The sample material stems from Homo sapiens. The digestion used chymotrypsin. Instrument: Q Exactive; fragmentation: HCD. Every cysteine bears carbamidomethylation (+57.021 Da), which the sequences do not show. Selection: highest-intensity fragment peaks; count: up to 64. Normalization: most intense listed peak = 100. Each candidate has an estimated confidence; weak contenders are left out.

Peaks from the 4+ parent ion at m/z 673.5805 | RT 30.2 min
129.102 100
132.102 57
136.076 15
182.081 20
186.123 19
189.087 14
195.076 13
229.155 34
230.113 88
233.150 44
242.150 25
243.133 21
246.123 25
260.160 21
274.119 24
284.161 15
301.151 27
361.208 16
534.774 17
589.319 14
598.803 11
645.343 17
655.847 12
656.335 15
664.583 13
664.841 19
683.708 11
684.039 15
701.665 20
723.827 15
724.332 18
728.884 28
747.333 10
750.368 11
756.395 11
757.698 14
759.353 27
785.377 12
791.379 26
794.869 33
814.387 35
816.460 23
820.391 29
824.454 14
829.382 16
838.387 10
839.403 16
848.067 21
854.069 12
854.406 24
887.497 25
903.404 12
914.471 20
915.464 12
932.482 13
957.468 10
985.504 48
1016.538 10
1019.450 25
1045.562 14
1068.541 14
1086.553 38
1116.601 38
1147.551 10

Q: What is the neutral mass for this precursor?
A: Mass (neutral) 2690.293 Da, computed as (m/z − 1.00728) × 4.

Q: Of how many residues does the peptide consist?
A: Residue count: 29.

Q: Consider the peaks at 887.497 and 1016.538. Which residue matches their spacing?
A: The two peaks differ by 129.041; this matches glutamate (E), residue mass 129.043.

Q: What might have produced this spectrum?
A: SWGKGSSGGSGAKPSDAASEAARPATSTL
Confidence in the match: 99%
Could also be: none

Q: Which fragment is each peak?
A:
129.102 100 ?
132.102 57 y1
136.076 15 ?
182.081 20 ?
186.123 19 ?
189.087 14 ?
195.076 13 ?
229.155 34 ?
230.113 88 ?
233.150 44 y2
242.150 25 ?
243.133 21 ?
246.123 25 a2
260.160 21 ?
274.119 24 b2
284.161 15 ?
301.151 27 ?
361.208 16 ?
534.774 17 ?
589.319 14 y6
598.803 11 ?
645.343 17 ?
655.847 12 ?
656.335 15 ?
664.583 13 ?
664.841 19 ?
683.708 11 ?
684.039 15 ?
701.665 20 b23 3+
723.827 15 b16 2+
724.332 18 b16 2+ 13C
728.884 28 ?
747.333 10 b8
750.368 11 ?
756.395 11 ?
757.698 14 b25 3+
759.353 27 b17 2+
785.377 12 ?
791.379 26 b26 3+
794.869 33 b18 2+
814.387 35 ?
816.460 23 y8
820.391 29 b27 3+
824.454 14 ?
829.382 16 b19-H2O 2+
838.387 10 b19 2+
839.403 16 ?
848.067 21 ?
854.069 12 b28 3+
854.406 24 b28 3+ 13C
887.497 25 y9
903.404 12 ?
914.471 20 ?
915.464 12 ?
932.482 13 ?
957.468 10 ?
985.504 48 ?
1016.538 10 y10
1019.450 25 b12
1045.562 14 ?
1068.541 14 ?
1086.553 38 y11-NH3
1116.601 38 ?
1147.551 10 b13
Probable second peptide in the scan: TQALDRQTATQL [z=2] - 230.113 b2, 260.160 y2, 301.151 b3, 361.208 y3, 914.471 b8, 932.482 y8, 985.504 b9, 1045.562 y9, 1116.601 y10